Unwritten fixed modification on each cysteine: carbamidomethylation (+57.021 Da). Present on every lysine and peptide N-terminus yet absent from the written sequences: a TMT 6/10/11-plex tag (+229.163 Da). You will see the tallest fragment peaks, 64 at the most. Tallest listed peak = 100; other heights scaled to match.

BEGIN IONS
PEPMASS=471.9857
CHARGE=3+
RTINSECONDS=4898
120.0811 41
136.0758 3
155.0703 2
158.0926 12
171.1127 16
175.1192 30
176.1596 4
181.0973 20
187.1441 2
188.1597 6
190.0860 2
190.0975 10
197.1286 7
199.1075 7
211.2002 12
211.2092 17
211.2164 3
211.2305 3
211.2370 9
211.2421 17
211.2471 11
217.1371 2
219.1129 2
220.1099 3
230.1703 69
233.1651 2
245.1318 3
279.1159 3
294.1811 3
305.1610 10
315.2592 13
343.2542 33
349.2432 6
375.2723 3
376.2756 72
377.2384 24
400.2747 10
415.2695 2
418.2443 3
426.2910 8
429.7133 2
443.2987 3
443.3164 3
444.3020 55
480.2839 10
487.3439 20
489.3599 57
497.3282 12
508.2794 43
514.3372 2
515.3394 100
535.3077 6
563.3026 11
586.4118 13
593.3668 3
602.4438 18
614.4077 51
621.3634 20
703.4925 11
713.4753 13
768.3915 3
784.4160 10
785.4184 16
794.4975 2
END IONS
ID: ITAVPTLLK (prob. 0.99)
PTMs: only the fixed ones
Molecular formula: C61[13C]8H122N12[15N]2O16
Precursor error: -1.4 ppm
Cleavages seen: 8 of 8
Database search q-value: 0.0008
From protein: Thioredoxin domain-containing protein 17 (Txndc17, Q9CQM5)
Protein's organism: Mus musculus
Neutral mass: 1412.935 Da
Peak assignments: 171.1127 [internal AV]; 181.0973 [internal PT-H2O]; 197.1286 [internal VP]; 199.1075 [internal PT]; 230.1703 [whole tag]; 315.2592 [a1]; 343.2542 [b1]; 376.2756 [y1]; 426.2910 [b2-H2O]; 444.3020 [b2]; 487.3439 [a3]; 489.3599 [y2]; 497.3282 [b3-H2O]; 515.3394 [b3]; 586.4118 [a4]; 602.4438 [y3]; 614.4077 [b4]; 703.4925 [y4]; 794.4975 [b6-H2O]

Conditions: The analysed material came from Mus musculus. The sample: material: liver. Proteolytic enzyme: trypsin. These spectra were measured on Q Exactive HF.